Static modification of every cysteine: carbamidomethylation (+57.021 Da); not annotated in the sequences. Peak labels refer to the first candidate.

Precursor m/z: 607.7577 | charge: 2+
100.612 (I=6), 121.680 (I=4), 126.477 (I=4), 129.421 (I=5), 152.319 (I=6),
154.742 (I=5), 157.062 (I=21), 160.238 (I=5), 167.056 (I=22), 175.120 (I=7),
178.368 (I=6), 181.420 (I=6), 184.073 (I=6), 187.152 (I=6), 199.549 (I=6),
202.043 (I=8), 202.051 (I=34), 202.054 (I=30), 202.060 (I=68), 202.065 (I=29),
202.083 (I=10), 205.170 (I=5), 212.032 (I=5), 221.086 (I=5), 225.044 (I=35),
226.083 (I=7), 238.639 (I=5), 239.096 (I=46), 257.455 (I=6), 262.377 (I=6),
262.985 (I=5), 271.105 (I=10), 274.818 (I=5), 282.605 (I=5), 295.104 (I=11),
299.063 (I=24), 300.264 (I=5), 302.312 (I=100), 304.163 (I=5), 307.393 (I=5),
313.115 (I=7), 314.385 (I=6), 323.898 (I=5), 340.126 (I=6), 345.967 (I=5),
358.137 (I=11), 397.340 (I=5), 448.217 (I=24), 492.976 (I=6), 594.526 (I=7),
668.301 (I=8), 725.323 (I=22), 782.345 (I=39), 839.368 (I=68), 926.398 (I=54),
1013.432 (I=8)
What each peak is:
839.368	y9
926.398	y10
782.345	y8
448.217	y4
725.323	y7
358.137	b5-18
202.083	b3
271.105	b4-18
1013.432	y11
668.301	y6
175.120	y1
184.073	b3-18
304.163	y2
Proposed sequence: GGSSSGGGGYGSER, probability 0.99
Monoisotopic mass: 1213.4960 Da | Bonds covered: 9 of 13 | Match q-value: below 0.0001 | From protein: Keratin 2 (KRT2, G3MZ71) | Observed mass: 1213.501 Da | Stretches of unproven order: G1-S3, G9-Y10, G11-S12

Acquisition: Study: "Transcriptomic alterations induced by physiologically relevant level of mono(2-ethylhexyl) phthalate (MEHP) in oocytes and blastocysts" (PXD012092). Sample organism: Bos taurus. Pooled oocytes lysed in 8 M urea, reduced, alkylated, trypsin digested, desalted on Oasis HLB; nanoAcquity UPLC with a T3 HSS C18 column and a 155 min gradient; Q Exactive HF, DDA Top20. Experimental condition: material: in vitro matured oocytes (pool of 200). The proteins had been digested by trypsin.